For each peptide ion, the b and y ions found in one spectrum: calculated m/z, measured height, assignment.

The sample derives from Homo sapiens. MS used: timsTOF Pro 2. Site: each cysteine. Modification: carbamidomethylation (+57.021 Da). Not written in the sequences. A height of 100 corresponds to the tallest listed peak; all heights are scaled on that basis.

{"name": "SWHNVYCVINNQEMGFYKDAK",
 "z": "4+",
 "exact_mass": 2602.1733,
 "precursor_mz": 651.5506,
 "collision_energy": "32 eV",
 "mzs": [274.119, 525.220, 624.289, 624.335, 1444.653, 394.180, 959.466, 779.372, 947.383, 771.404, 722.830, 787.352, 414.716, 1046.451, 828.425, 1258.578, 411.178, 1088.508, 908.921, 694.314, 828.906, 1216.567],
 "intensities": [100, 93, 88, 80, 75, 57, 56, 52, 52, 49, 47, 43, 37, 37, 32, 31, 29, 29, 17, 15, 15, 15],
 "annotation": ["b(2)", "b(4)", "b(5)", "y(5)", "y(12)", "b(6)²⁺", "y(8)", "y(13)²⁺", "b(7)", "y(6)", "y(12)²⁺", "b(6)", "y(7)²⁺", "b(8)", "y(7)", "y(20)²⁺", "b(3)", "y(9)", "y(15)²⁺", "b(11)²⁺", "y(14)²⁺", "y(10)"]}

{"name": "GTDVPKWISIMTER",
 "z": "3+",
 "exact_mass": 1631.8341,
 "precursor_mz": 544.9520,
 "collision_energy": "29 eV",
 "mzs": [274.103, 649.334, 536.250, 736.366, 630.842, 405.209],
 "intensities": [100, 90, 42, 41, 37, 17],
 "annotation": ["b(3)", "y(5)", "y(4)", "y(6)", "y(10)²⁺", "y(3)"]}

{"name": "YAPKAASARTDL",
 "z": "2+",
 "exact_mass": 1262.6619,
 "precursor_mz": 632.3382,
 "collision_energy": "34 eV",
 "mzs": [1029.569, 733.384, 460.255, 662.347, 932.516, 235.108, 504.278, 689.362, 804.421],
 "intensities": [100, 80, 72, 69, 61, 54, 48, 19, 19],
 "annotation": ["y(10)", "y(7)", "b(4)", "y(6)", "y(9)", "b(2)", "y(4)", "b(7)", "y(8)"]}

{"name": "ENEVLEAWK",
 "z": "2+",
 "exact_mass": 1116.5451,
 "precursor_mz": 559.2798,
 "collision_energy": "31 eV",
 "mzs": [646.356, 533.272, 874.467, 472.204, 745.424, 373.135, 404.229, 785.368, 333.192],
 "intensities": [100, 82, 58, 41, 25, 22, 21, 20, 12],
 "annotation": ["y(5)", "y(4)", "y(7)", "b(4)", "y(6)", "b(3)", "y(3)", "b(7)", "y(2)"]}

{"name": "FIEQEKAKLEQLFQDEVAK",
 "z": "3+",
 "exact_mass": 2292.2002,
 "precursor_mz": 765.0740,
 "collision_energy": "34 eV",
 "mzs": [989.002, 660.346, 487.769, 261.160, 836.415, 729.404, 390.202, 544.311, 823.959, 317.218, 446.261, 802.938, 952.510, 689.346, 672.862, 775.398, 603.804, 1074.055, 1077.557, 1017.031, 888.481, 724.393, 866.967, 518.261, 1073.573, 539.282, 1038.536, 475.253, 1319.684, 561.288, 1087.615, 1206.600, 1216.657, 759.912, 949.499],
 "intensities": [100, 84, 83, 80, 79, 78, 74, 74, 68, 64, 64, 59, 59, 57, 50, 50, 46, 46, 46, 45, 43, 42, 42, 37, 36, 32, 30, 29, 28, 26, 26, 16, 14, 13, 13],
 "annotation": ["b(16)²⁺", "y(11)²⁺", "b(8)²⁺", "b(2)", "y(7)", "b(12)²⁺", "b(3)", "b(9)²⁺", "y(14)²⁺", "y(3)", "y(4)", "b(13)²⁺", "y(16)²⁺", "y(6)", "b(11)²⁺", "b(6)", "y(10)²⁺", "b(18)²⁺", "y(9)", "y(17)²⁺", "y(15)²⁺", "y(12)²⁺", "b(14)²⁺", "b(4)", "y(18)²⁺", "y(9)²⁺", "b(17)²⁺", "y(8)²⁺", "y(11)", "y(5)", "b(9)", "y(10)", "b(10)", "y(13)²⁺", "y(8)"]}

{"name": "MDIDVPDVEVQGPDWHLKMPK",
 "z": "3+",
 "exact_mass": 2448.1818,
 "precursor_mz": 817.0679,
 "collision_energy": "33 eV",
 "mzs": [475.186, 574.254, 938.475, 247.075, 360.159, 988.009, 832.435, 244.166, 375.206, 889.948, 604.816, 1159.578, 782.901, 1102.064, 668.845, 1045.522, 1151.603, 786.334, 1208.625, 616.385, 503.301, 939.523, 1336.683],
 "intensities": [100, 94, 74, 73, 73, 68, 62, 58, 52, 42, 39, 34, 26, 24, 19, 18, 18, 17, 16, 10, 9, 9, 8],
 "annotation": ["b(4)", "b(5)", "y(16)²⁺", "b(2)", "b(3)", "y(17)²⁺", "y(14)²⁺", "y(2)", "y(3)", "y(15)²⁺", "y(10)²⁺", "y(20)²⁺", "y(13)²⁺", "y(19)²⁺", "y(11)²⁺", "y(18)²⁺", "y(9)", "b(7)", "y(10)", "y(5)", "y(4)", "y(7)", "y(11)"]}

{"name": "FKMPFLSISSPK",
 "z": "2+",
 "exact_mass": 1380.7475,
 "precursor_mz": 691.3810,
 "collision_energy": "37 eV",
 "mzs": [975.551, 407.211, 276.171, 244.166, 1106.591, 878.498, 418.230, 764.416, 731.430, 531.314, 331.198, 618.346],
 "intensities": [100, 71, 57, 47, 46, 30, 24, 19, 19, 15, 14, 8],
 "annotation": ["y(9)", "b(3)", "b(2)", "y(2)", "y(10)", "y(8)", "y(4)", "b(6)", "y(7)", "y(5)", "y(3)", "y(6)"]}

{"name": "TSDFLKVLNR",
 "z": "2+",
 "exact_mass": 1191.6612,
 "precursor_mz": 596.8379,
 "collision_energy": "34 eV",
 "mzs": [501.314, 402.246, 629.409, 742.493, 564.266, 451.182, 1091.621, 1004.589, 304.114, 289.162, 889.562, 791.430],
 "intensities": [100, 93, 51, 39, 22, 20, 20, 18, 16, 13, 6, 6],
 "annotation": ["y(4)", "y(3)", "y(5)", "y(6)", "b(5)", "b(4)", "y(9)", "y(8)", "b(3)", "y(2)", "y(7)", "b(7)"]}

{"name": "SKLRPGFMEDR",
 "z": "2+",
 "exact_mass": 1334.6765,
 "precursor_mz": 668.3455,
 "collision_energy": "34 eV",
 "mzs": [290.146, 1161.572, 485.319, 1046.545, 851.372, 329.218],
 "intensities": [100, 67, 52, 48, 23, 21],
 "annotation": ["y(2)", "b(10)", "b(4)", "b(9)", "y(7)", "b(3)"]}

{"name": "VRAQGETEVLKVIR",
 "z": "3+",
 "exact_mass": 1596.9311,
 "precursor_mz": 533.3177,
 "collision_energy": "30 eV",
 "mzs": [515.366, 428.784, 387.271, 288.203, 970.495, 628.450, 871.427, 371.696, 512.294, 727.519, 742.384, 641.337, 455.272],
 "intensities": [100, 85, 77, 74, 60, 58, 58, 37, 37, 32, 32, 29, 28],
 "annotation": ["y(4)", "y(7)²⁺", "y(3)", "y(2)", "b(9)", "y(5)", "b(8)", "b(7)²⁺", "b(5)", "y(6)", "b(7)", "b(6)", "b(4)"]}

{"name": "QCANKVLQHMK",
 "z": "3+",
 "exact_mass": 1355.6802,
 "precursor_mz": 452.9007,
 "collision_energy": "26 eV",
 "mzs": [656.355, 360.134, 534.803, 208.110, 605.795, 415.212, 278.153, 378.215, 442.263, 540.274, 328.681, 543.271, 602.271, 755.423, 814.424, 499.284],
 "intensities": [100, 57, 52, 47, 40, 37, 36, 35, 33, 32, 31, 30, 29, 28, 16, 9],
 "annotation": ["y(5)", "b(3)", "y(9)²⁺", "y(3)²⁺", "b(10)²⁺", "y(3)", "y(2)", "y(6)²⁺", "y(7)²⁺", "b(9)²⁺", "y(5)²⁺", "y(4)", "b(5)", "y(6)", "b(7)", "y(8)²⁺"]}

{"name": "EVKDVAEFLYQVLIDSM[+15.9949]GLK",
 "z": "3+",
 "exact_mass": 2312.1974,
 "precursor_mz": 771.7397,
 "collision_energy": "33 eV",
 "mzs": [459.732, 767.911, 779.397, 892.481, 357.213, 991.549, 1282.671, 666.313, 1031.541, 1119.608, 1194.604],
 "intensities": [100, 80, 53, 41, 31, 30, 30, 14, 14, 14, 14],
 "annotation": ["b(8)²⁺", "b(13)²⁺", "y(7)", "y(8)", "b(3)", "y(9)", "y(11)", "y(6)", "b(9)", "y(10)", "b(10)"]}

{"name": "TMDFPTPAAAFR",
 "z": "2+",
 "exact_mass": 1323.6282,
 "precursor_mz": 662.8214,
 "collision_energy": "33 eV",
 "mzs": [830.452, 348.122, 632.352, 464.262, 733.399, 535.299, 1092.547, 233.095, 977.520],
 "intensities": [100, 75, 42, 39, 32, 23, 17, 15, 8],
 "annotation": ["y(8)", "b(3)", "y(6)", "y(4)", "y(7)", "y(5)", "y(10)", "b(2)", "y(9)"]}